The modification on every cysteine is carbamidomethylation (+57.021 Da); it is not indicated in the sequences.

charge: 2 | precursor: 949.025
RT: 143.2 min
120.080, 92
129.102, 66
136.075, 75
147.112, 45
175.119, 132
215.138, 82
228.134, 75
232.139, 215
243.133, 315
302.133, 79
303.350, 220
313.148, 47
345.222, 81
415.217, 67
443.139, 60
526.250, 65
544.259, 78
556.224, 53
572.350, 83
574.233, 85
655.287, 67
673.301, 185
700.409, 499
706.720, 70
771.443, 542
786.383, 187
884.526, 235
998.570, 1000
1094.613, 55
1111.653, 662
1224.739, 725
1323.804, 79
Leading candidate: LEQ[+0.9840]SDVLINLAGANIIGR
Conf.: strong, 95%
Not ruled out: none
Chemical formula: C82H141N23O28
Calculated mass: 1896.0316 Da
Matched intensity: 86%
Backbone bonds with an ion: 12 of 17
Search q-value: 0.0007
Order taken from the database: L1-E2, Q3-D5, G12-A13, N14-I15
Peak annotations:
| m/z | ion |
|---|---|
| 998.570 | y(10) |
| 1224.739 | y(12) |
| 1111.653 | y(11) |
| 771.443 | y(8) |
| 700.409 | y(7) |
| 243.133 | b(2) |
| 884.526 | y(9) |
| 232.139 | y(2) |
| 786.383 | b(7) |
| 673.301 | b(6) |
| 175.119 | y(1) |
| 574.233 | b(5) |
| 572.350 | y(5) |
| 215.138 | a(2) |
| 345.222 | y(3) |
| 302.133 | internal-SDV |
| 1323.804 | y(13) |
| 228.134 | internal-IN |
| 655.287 | b(6)-18 |
| 415.217 | internal-SDVL |
| 556.224 | b(5)-18 |

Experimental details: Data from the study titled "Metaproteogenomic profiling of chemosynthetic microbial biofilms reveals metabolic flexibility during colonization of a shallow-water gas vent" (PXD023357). Conditions of this sample: organism: microbial mat metagenome (Epsilon- and Gammaproteobacteria); material: filamentous microbial biofilm; setting: shallow-water marine gas vent, about 3 m depth; extract: total protein, Laemmli buffer and urea, in-gel trypsin digest; method: label-free nanoLC-MS/MS, C18, Q Exactive HF, data-dependent acquisition. The protease used was trypsin.